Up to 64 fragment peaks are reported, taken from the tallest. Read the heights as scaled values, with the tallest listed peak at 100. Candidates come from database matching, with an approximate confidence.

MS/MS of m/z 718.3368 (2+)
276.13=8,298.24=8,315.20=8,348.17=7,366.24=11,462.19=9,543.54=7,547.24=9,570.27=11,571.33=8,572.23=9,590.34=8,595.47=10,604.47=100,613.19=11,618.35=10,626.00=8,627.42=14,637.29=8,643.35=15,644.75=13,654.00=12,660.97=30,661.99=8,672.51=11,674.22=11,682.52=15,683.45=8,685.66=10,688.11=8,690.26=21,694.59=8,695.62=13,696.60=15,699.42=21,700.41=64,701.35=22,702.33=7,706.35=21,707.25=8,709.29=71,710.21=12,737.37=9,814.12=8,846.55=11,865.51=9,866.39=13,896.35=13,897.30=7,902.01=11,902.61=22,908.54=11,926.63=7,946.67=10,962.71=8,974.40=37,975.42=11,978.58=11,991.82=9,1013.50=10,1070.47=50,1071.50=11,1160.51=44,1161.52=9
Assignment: DIHGFEFQWKE (confidence 0.99)
Mods: none | Elemental formula: C68H90N16O19 | Calculated monoisotopic mass: 1434.6568 Da | Precursor error: +1.6 ppm | Intensity explained: 47% | Cleavages seen: 9 of 10 | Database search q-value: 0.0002 | Measured neutral mass: 1434.659 Da | Peptide ends: one end was not made by the enzyme | Order taken from the database: K10-E11
Ion assignments:
y2 276.13
b3-H2O 348.17
b3 366.24
y3 462.19
b5 570.27
y4-H2O 572.23
y4 590.34
y9++ 604.47
y10++ 660.97
b6 699.42
precursor-H2O++ 709.29
y5 737.37
y6 866.39
b8 974.40
b8 iso1 975.42
y7 1013.50
y8 1070.47
y8 iso1 1071.50
b9 1160.51
b9 iso1 1161.52

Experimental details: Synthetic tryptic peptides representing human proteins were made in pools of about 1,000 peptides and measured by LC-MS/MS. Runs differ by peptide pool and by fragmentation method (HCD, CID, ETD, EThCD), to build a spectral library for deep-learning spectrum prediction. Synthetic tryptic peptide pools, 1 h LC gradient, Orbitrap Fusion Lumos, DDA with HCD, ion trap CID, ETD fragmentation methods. Sample details: run type: standard; material: synthetic tryptic peptide pool. Fragmentation technique: CID. Fragments were measured at unit resolution, so match them within 0.5 m/z. Source: synthetic peptides.